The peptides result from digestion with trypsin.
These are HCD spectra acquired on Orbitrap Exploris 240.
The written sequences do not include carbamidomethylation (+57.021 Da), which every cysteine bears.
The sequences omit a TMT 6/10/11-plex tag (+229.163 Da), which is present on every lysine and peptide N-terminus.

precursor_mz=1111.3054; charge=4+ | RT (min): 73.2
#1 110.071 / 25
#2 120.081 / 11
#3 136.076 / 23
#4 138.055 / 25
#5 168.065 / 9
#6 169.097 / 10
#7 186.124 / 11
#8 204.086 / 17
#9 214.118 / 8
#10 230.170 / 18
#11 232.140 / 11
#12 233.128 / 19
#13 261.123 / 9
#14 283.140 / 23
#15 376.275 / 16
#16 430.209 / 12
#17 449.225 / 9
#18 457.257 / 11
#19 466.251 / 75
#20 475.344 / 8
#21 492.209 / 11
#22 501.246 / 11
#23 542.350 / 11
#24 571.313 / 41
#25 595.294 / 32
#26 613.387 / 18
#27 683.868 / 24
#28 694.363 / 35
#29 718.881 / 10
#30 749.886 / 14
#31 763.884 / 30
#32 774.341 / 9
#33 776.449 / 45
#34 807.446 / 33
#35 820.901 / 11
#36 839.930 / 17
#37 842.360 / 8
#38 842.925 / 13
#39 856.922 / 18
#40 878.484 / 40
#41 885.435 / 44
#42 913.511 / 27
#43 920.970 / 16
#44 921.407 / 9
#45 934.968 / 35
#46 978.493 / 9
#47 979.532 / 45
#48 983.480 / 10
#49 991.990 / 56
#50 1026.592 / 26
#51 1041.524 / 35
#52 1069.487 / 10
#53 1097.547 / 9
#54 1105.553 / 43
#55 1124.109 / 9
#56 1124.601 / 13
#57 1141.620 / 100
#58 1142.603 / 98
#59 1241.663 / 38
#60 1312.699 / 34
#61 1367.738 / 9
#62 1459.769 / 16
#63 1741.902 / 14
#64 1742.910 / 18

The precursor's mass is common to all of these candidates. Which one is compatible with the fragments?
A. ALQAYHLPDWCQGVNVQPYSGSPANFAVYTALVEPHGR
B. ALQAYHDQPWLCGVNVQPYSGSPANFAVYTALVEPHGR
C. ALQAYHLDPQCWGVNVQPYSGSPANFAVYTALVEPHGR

ALQAYHLDPQCWGVNVQPYSGSPANFAVYTALVEPHGR (C). Matched b and y fragment ions: 24 for A, 23 for B and 28 for C.

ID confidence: very strong
Identified fragments:
110.071  H immonium
120.081  F immonium
136.076  Y immonium
169.097  internal PA
186.124  internal VN-CO
214.118  internal VN
230.170  tag ion
232.140  y2
233.128  internal PY-CO
261.123  internal PY
283.140  internal PAN
430.209  internal PANF
449.225  y4-NH3
457.257  b6(2+)
466.251  y4
492.209  internal PYSGS
501.246  internal PANFA
542.350  b3
571.313  b8(2+)
595.294  y5
613.387  b4
683.868  b10(2+)
694.363  y6
763.884  b11(2+)
776.449  b5
807.446  y7
856.922  b12(2+)
878.484  y8
885.435  b13(2+)
913.511  b6
934.968  b14(2+)
979.532  y9
983.480  b15-NH3(2+)
991.990  b15(2+)
1026.592  b7
1041.524  b16(2+)
1105.553  b17(2+)
1124.601  b8-NH3
1141.620  b8
1142.603  y10
1241.663  y11
1312.699  y12
1459.769  y13
1741.902  y16
1742.910  y16 iso1